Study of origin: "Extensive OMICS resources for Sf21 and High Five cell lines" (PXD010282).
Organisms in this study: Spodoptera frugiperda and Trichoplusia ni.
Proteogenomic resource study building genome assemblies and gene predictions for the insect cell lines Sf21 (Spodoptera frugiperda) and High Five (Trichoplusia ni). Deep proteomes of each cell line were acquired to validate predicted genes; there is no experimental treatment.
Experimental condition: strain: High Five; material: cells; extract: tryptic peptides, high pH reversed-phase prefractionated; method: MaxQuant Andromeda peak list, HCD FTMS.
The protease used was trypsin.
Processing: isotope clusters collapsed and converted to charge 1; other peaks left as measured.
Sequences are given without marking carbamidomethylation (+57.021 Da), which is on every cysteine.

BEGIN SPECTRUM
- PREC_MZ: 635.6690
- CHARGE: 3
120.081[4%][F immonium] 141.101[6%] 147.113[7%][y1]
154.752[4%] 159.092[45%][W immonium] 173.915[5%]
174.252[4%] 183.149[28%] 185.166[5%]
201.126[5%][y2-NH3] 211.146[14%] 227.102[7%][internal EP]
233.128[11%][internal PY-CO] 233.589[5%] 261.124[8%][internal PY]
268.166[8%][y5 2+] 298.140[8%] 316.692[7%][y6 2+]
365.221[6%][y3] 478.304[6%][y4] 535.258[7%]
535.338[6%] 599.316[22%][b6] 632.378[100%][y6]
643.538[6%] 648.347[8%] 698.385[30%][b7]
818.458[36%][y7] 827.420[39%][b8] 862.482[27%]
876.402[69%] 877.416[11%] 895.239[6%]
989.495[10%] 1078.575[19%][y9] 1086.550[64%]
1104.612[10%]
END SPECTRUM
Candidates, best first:
* KAANVDVEPYWPGLFAK: 99%
Modified residues: none
Molecular formula: C91H133N21O24
Monoisotopic mass: 1903.9832 Da
Residues the ladder does not order: K1-D6, P9-Y10, F15-A16